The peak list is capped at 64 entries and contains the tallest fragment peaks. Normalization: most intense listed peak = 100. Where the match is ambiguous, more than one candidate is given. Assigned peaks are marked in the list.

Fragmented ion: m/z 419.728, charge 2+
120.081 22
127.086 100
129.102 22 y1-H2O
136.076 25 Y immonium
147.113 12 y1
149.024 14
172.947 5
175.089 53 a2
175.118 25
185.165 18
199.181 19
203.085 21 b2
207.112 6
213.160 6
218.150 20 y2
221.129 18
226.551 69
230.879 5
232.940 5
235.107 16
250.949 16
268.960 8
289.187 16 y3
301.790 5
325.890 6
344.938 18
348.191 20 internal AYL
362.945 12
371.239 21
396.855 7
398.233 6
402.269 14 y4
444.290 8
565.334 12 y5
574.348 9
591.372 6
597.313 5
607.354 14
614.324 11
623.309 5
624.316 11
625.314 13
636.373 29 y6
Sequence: AMAYLAAK - 99%
Formula: C38H63N9O10S
Theoretical neutral mass: 837.4419 Da
Backbone bonds with an ion: 6 of 7
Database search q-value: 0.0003
Precursor neutral mass: 837.441 Da

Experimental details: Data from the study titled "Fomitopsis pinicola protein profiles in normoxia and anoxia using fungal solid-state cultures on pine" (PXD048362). The sample material stems from Fomitopsis pinicola. The proteins underwent trypsin digestion. Source instrument: Orbitrap Exploris 480.